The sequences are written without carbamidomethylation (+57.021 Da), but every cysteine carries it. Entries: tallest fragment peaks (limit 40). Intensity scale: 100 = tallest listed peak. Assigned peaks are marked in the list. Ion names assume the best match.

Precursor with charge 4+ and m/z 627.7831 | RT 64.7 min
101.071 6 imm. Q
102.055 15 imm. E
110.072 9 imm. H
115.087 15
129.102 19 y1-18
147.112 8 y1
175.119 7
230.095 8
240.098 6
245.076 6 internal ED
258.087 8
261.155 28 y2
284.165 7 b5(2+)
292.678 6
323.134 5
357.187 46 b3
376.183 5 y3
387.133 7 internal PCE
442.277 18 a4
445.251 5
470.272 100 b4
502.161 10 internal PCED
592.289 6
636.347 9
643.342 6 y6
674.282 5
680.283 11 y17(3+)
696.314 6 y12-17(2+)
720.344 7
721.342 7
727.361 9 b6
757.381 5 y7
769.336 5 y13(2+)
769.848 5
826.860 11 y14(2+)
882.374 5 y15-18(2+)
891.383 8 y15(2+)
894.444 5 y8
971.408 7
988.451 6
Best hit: RAEIPCEDEQEQEHNGPLDNK (99%)
Calculated mass: 2507.0983 Da
Precursor error: +2.0 ppm
Explained intensity: 76%
Protein match: SRSF protein kinase 1 (SRPK1, Q96SB4)

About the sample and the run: Sample: Homo sapiens. The spectra were recorded with HCD fragmentation.